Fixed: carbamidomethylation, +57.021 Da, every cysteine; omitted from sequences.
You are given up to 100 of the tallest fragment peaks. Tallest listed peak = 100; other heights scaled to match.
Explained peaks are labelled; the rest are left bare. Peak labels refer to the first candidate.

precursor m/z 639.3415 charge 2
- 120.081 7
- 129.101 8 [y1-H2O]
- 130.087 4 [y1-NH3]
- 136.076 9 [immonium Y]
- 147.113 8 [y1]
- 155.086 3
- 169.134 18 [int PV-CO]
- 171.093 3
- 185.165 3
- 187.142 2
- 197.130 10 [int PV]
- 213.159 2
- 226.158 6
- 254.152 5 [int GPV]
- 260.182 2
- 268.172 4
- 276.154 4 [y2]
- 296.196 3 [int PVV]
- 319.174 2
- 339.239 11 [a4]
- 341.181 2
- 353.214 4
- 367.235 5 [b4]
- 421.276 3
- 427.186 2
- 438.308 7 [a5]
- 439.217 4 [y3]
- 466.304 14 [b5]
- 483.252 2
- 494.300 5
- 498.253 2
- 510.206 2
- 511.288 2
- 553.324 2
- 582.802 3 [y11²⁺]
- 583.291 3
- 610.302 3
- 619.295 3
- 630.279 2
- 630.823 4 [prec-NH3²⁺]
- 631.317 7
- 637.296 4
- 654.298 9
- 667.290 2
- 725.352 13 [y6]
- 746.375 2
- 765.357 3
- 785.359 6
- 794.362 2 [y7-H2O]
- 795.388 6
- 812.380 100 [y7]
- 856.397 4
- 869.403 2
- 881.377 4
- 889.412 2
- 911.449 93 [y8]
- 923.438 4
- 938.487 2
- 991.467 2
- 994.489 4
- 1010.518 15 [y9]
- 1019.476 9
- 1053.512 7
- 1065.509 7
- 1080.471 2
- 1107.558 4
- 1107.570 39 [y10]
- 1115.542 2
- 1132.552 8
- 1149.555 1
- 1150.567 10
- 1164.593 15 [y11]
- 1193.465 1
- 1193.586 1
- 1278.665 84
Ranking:
1) LGPVVSASQYEK - 99%
Mods: none; Error: +1.7 ppm; Cleavages seen: 9 of 11; Observed mass: 1276.668 Da; Residues whose order the peaks leave open: A7-Q9

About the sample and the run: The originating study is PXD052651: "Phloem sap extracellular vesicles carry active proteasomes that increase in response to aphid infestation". Taxonomy: Cucumis melo var. momordica. Phloem sap EVs purified, processed by automated SP3 on carboxylate magnetic beads, trypsin digested; nanoLC C18 60 min gradient on TripleTOF 6600plus, data-dependent acquisition. Sample details: material: phloem sap extracellular vesicles. The proteins underwent trypsin digestion. Run on TripleTOF 5600.